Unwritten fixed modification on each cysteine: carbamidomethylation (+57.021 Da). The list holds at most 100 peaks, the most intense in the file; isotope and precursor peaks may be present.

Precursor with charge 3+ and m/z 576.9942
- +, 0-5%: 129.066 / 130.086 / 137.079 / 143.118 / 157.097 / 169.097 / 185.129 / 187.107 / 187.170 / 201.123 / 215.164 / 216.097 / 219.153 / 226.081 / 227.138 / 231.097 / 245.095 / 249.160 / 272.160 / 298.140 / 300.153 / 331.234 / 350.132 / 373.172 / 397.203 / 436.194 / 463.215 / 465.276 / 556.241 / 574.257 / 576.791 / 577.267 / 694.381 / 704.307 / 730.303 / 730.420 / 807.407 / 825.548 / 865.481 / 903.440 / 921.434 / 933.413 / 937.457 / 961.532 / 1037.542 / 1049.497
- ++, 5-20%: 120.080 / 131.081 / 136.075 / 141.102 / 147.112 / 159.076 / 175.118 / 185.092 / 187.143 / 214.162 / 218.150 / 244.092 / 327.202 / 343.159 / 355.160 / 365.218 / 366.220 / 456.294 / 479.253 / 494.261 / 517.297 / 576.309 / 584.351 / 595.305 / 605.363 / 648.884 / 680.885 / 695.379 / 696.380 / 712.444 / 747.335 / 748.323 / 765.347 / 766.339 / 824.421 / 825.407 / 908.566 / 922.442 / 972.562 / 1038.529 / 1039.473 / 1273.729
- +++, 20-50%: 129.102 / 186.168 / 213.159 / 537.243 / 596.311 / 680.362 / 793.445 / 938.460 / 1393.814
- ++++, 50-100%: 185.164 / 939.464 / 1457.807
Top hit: SALPSSTIM(+15.99)IKQPIAR
Reliability: secure
Modifications: oxidation on M9 | Error: +0.2 ppm | Cleavages seen: 9 of 15 | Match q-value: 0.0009 | Species: Arabidopsis thaliana | Neutral mass: 1727.961 Da
Matched peaks:
m/z 175.118: y1+
m/z 456.294: y4+
m/z 584.351: y5+
m/z 712.444: y6+
m/z 972.562: y8+
m/z 1273.729: y11+
m/z 680.885: y12++
m/z 1457.807: y13+
m/z 159.076: b2+
m/z 272.160: b3+
m/z 908.566: y8-CH4SO+
m/z 648.884: y12-CH4SO++
m/z 1393.814: y13-CH4SO+
m/z 131.081: a2+

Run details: The origin of the sample is Arabidopsis thaliana. The sample: material: seedlings; time: 14 days; extract: anti-GFP co-immunoprecipitate. The digesting enzyme was trypsin. MS used: Q Exactive. Multiply charged fragments may be listed at their singly charged m/z, since the data were charge-deconvoluted.